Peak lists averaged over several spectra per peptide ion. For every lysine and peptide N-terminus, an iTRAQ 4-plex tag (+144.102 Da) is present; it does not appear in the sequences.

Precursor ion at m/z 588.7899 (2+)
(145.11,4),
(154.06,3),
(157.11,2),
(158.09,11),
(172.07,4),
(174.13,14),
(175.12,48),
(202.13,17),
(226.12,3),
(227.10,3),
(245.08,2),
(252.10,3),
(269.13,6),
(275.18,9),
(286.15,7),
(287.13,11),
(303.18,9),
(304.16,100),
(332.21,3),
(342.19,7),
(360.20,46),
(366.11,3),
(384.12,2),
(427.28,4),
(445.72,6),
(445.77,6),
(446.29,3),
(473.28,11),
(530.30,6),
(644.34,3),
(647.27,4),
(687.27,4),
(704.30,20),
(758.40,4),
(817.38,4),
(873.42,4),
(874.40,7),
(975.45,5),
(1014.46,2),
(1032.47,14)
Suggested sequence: GTGIGGGNDER
Assignment confidence: confident
Alternative assignments: none found
Elemental formula: C43[13C]3H77N16[15N]O19
Monoisotopic mass: 1175.5653 Da
Order not fixed by the main ion series: G6-N8
Fragment matches: 304.16 y2, 175.12 y1, 360.20 b3, 704.30 y7, 202.13 b1, 174.13 a1, 287.13 y2-17, 158.09 y1-17, 473.28 b4, 275.18 a2, 303.18 b2, 874.40 y9, 342.19 b3-18, 286.15 y2-18, 530.30 b5, 975.45 y10, 873.42 b9, 145.11 tag ion, 172.07 internal GN, 687.27 y7-17, 647.27 y6, 758.40 b8, 817.38 y8, 332.21 a3, 157.11 y1-18, 245.08 internal DE

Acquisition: Sample source (organism): Arabidopsis thaliana. Which fragmentation method? HCD.